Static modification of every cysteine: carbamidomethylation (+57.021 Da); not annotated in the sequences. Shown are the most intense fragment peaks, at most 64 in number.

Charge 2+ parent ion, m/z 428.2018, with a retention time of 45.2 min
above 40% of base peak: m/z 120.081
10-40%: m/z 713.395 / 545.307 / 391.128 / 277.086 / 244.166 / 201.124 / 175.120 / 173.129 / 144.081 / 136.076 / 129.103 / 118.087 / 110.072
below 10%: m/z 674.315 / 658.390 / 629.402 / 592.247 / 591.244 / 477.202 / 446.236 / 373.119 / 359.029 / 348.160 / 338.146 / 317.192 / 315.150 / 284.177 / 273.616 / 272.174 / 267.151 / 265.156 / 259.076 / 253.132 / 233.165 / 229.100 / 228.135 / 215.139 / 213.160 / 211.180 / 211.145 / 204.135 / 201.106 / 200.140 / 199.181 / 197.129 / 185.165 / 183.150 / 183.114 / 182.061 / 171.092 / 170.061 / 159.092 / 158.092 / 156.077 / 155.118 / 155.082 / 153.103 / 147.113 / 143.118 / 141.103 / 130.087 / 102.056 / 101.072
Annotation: [(118.087, "y1"), (265.156, "y2"), (201.124, "b2"), (348.160, "b3"), (477.202, "b4"), (591.244, "b5"), (183.114, "b2-H2O"), (674.315, "b6-CH4SO"), (173.129, "a2"), (373.119, "int(M[Oxidation]EN-H2O)"), (391.128, "int(M[Oxidation]EN)"), (102.056, "immonium E"), (120.081, "immonium F")]
Call: TVM[Oxidation]ENFV [98%]
Chemical formula: C37H58N8O13S
Monoisotopic mass: 854.3844 Da
From protein: Albumin (ALB, P02769)
Measured neutral mass: 854.389 Da

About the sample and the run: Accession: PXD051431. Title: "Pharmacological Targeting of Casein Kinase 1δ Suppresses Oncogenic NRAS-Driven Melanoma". The sample under study is from Homo sapiens. Sample details: strain: SK-MEL-103; material: cells; treatment: bait: FLAG-S-NRAS Q61R; extract: tandem affinity purification (anti-FLAG then S-protein). Peptides were generated by digestion with trypsin. Mass spectrometer Q Exactive, fragmentation HCD.